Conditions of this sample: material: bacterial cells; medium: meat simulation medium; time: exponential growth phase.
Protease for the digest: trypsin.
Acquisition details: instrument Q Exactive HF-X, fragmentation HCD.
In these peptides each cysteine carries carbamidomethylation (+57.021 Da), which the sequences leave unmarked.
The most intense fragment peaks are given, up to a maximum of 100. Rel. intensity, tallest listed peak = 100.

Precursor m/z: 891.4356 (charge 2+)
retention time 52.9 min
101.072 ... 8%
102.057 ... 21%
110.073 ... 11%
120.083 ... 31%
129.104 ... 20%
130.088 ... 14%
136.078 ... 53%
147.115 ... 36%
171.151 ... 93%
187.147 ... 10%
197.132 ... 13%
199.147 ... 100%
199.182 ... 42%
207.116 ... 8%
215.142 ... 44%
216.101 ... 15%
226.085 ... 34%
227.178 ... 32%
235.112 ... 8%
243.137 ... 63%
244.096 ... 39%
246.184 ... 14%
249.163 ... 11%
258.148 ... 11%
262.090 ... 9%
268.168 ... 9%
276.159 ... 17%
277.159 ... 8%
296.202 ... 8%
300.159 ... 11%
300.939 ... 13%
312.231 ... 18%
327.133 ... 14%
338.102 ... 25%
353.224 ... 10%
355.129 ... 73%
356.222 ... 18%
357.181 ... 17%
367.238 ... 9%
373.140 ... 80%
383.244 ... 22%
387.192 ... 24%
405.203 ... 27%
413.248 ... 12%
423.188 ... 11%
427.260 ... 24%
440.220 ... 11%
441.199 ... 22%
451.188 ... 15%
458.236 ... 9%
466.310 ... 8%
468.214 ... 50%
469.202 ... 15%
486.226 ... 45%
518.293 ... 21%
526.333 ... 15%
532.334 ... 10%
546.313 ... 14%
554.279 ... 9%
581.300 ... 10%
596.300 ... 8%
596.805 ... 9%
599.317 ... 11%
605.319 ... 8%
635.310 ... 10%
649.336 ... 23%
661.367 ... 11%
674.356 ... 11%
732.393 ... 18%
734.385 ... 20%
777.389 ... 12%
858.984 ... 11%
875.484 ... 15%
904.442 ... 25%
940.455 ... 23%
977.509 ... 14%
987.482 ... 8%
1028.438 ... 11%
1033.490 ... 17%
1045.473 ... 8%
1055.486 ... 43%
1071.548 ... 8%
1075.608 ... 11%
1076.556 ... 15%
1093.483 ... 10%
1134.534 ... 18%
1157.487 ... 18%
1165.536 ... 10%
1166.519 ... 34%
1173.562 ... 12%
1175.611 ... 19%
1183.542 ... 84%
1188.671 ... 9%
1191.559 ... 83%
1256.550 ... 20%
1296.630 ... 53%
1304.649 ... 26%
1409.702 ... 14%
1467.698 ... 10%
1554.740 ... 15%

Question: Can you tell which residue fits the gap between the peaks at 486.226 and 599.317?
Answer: For a gap of 113.091, the match is leucine or isoleucine (L/I), with residue mass 113.084.

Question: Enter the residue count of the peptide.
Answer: Number of residues: 14.

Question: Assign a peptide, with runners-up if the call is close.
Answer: ENELIQDYQMIEEK
Estimated confidence: 90%

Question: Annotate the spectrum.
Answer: {"147.115": "y1", "276.159": "y2", "405.203": "y3", "518.293": "y4", "649.336": "y5", "777.389": "y6", "940.455": "y7", "1055.486": "y8", "1183.542": "y9", "1296.630": "y10", "244.096": "b2", "373.140": "b3", "486.226": "b4", "599.317": "b5", "129.104": "y1-H2O", "130.088": "y1-NH3", "258.148": "y2-H2O", "387.192": "y3-H2O", "1165.536": "y9-H2O", "1166.519": "y9-NH3", "226.085": "b2-H2O", "355.129": "b3-H2O", "468.214": "b4-H2O", "469.202": "b4-NH3", "581.300": "b5-H2O", "102.057": "a1", "216.101": "a2", "356.222": "ELI internal", "357.181": "NEL internal", "101.072": "imm(Q)", "136.078": "imm(Y)"}
Probable co-eluting peptide: VVLTASQGQSFSYIGTEGDWYHVK (3+, m/z 891.45): b2 199.147, y2 246.184, b3 312.231, y3 383.244, y4 546.313, y5 732.393, y7 904.442, y8 1033.490, y9 1134.534, y10 1191.559, y11 1304.649, y13 1554.740